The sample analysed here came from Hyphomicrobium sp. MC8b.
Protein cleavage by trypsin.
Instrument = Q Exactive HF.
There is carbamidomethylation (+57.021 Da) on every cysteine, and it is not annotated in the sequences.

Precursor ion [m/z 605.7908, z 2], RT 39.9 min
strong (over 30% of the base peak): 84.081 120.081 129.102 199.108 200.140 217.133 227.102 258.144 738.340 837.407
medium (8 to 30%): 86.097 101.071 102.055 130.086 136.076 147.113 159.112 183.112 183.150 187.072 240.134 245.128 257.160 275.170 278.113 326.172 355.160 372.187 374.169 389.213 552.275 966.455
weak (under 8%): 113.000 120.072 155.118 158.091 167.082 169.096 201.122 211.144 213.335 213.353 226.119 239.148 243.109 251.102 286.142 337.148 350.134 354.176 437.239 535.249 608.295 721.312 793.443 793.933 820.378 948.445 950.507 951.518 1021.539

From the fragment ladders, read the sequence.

Neutral mass 1209.567 Da (precursor m/z 605.7908, 2+).

Here is the y series, read from the C-terminus and starting from water plus a proton (19.018):
y1 147.113: +128.095 = K
y2 275.170: +128.057 = Q
y3 389.213: +114.043 = N
y4 552.275: +163.062 = Y
y? 738.340: +186.065 = tentatively W, or A + D, or E + G, order unknown
y? 837.407: +99.067 = V
y? 966.455: +129.048 = E
The last y ion falls 244.12 short of MH+, which corresponds to tentatively F + P, or L/I + M, order unknown

Reading from the N-terminal end, the b series starts at a proton (1.007):
b2 245.128: +244.121 = tentatively F + P, or L/I + M, order unknown
b3 374.169: +129.041 = E

From these steps alone: <gap 244.121>EV<gap 186.065>YNQK.

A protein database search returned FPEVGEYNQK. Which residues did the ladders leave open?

- FP: calculated 244.121, observed 244.121
- GE: calculated 186.064, observed 186.065
The whole peptide comes to 1209.567 Da, against 1209.567 measured.

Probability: 0.99
Annotation:
y1: 147.11
y2: 275.17
y3: 389.21
y4: 552.28
y6: 738.34
y7: 837.41
y8: 966.46
b2: 245.13
b3: 374.17
y1-H2O: 129.10
y1-NH3: 130.09
y2-H2O: 257.16
y2-NH3: 258.14
y3-NH3: 372.19
y4-NH3: 535.25
y6-NH3: 721.31
y7-NH3: 820.38
y8-H2O: 948.45
a2: 217.13
int. GE: 187.07
int. PE-CO: 199.11
int. PE: 227.10
int. NQ: 243.11
int. YN: 278.11
int. PEV: 326.17
int. GEY: 350.13
Imm-K-NH3: 84.08
Imm-Q: 101.07
Imm-E: 102.06
Imm-F: 120.08
Imm-Y: 136.08